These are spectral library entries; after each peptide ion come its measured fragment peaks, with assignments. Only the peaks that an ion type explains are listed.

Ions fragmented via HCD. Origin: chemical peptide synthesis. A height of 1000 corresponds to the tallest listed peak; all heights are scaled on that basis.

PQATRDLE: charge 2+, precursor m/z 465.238
(130.050 | 13) "y1-H2O+"
(148.061 | 92) "y1+"
(198.124 | 126) "a2+"
(226.119 | 448) "b2+"
(261.145 | 24) "y2+"
(297.157 | 67) "b3+"
(326.658 | 18) "b6-NH3++"
(335.169 | 148) "b6++"
(383.199 | 27) "b7-NH3++"
(391.712 | 160) "b7++"
(407.706 | 104) "y7-H2O++"
(416.712 | 47) "y7++"
(456.233 | 141) "precursor-H2O++"
(456.725 | 579) "precursor-NH3++"
(532.272 | 21) "y4+"
(633.320 | 162) "y5+"
(652.307 | 17) "b6-NH3+"
(669.331 | 45) "b6+"
(704.357 | 1000) "y6+"
(782.418 | 65) "b7+"
(815.390 | 109) "y7-NH3+"
(832.416 | 446) "y7+"
Match confidence: confident

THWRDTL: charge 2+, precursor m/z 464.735
(110.072 | 115) "immonium H"
(132.102 | 43) "y1+"
(211.119 | 98) "a2+"
(221.104 | 57) "b2-H2O+"
(233.150 | 31) "y2+"
(239.114 | 509) "b2+"
(339.659 | 17) "b5-H2O++"
(343.188 | 25) "int. WR"
(348.665 | 94) "b5++"
(390.181 | 28) "b6-H2O++"
(399.188 | 73) "b6++"
(405.206 | 28) "y6-H2O++"
(414.212 | 722) "y6++"
(425.198 | 43) "b3+"
(458.215 | 34) "int. WRD"
(487.251 | 13) "y4-NH3+"
(504.278 | 98) "y4+"
(559.263 | 18) "int. WRDT"
(672.347 | 23) "y5-H2O+"
(679.297 | 14) "b5-NH3+"
(690.357 | 1000) "y5+"
(696.316 | 20) "b5+"
(827.416 | 33) "y6+"
Match confidence: confident

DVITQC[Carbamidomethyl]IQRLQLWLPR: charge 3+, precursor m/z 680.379
(159.092 | 62) "immonium W"
(175.119 | 56) "y1+"
(183.149 | 39) "int. LP-CO"
(187.108 | 548) "a2+"
(187.144 | 38) "int. IT-CO"
(197.127 | 30) "int. IT-H2O"
(211.144 | 27) "int. LP"
(215.103 | 307) "b2+"
(215.138 | 63) "int. IT"
(230.114 | 48) "int. TQ"
(242.150 | 20) "int. IQ"
(255.145 | 102) "y2-NH3+"
(272.172 | 108) "y2+"
(328.186 | 65) "b3+"
(368.231 | 22) "y3-NH3+"
(385.255 | 55) "y3+"
(411.222 | 20) "b4-H2O+"
(429.234 | 42) "b4+"
(541.336 | 86) "y8++"
(571.336 | 125) "y4+"
(605.366 | 112) "y9++"
(661.906 | 136) "y10++"
(684.420 | 100) "y5+"
(733.408 | 26) "y11-NH3++"
(741.921 | 398) "y11++"
(797.442 | 93) "y12-NH3++"
(805.951 | 360) "y12++"
(812.476 | 55) "y6+"
(847.477 | 27) "y13-H2O++"
(847.966 | 65) "y13-NH3++"
(856.475 | 1000) "y13++"
(904.014 | 23) "y14-H2O++"
(904.509 | 55) "y14-NH3++"
(913.017 | 482) "y14++"
(925.565 | 46) "y7+"
(1192.687 | 19) "y9-NH3+"
Match confidence: confident

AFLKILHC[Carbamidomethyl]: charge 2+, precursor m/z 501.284
(110.071 | 335) "immonium H"
(120.081 | 754) "immonium F"
(133.043 | 121) "immonium C(cam)"
(179.049 | 475) "y1+"
(191.118 | 1000) "a2+"
(219.113 | 473) "b2+"
(223.155 | 31) "int. LH-CO"
(227.176 | 19) "int. IL"
(233.165 | 118) "int. FL-CO"
(242.186 | 165) "int. LK"
(251.150 | 258) "int. LH"
(261.160 | 21) "int. FL"
(298.097 | 94) "y2-H2O+"
(316.107 | 949) "y2+"
(327.175 | 45) "y5-NH3++"
(332.197 | 60) "b3+"
(335.689 | 69) "y5++"
(355.271 | 79) "int. LKI"
(364.234 | 177) "int. ILH"
(392.231 | 98) "y6++"
(411.181 | 18) "y3-H2O+"
(429.191 | 354) "y3+"
(460.292 | 26) "b4+"
(465.765 | 61) "y7++"
(468.352 | 30) "int. LKIL"
(492.330 | 189) "int. KILH"
(542.275 | 268) "y4+"
(545.381 | 20) "a5+"
(555.366 | 68) "b5-H2O+"
(573.377 | 114) "b5+"
(670.371 | 421) "y5+"
(686.459 | 74) "b6+"
(783.455 | 255) "y6+"
(823.518 | 31) "b7+"
Match confidence: confident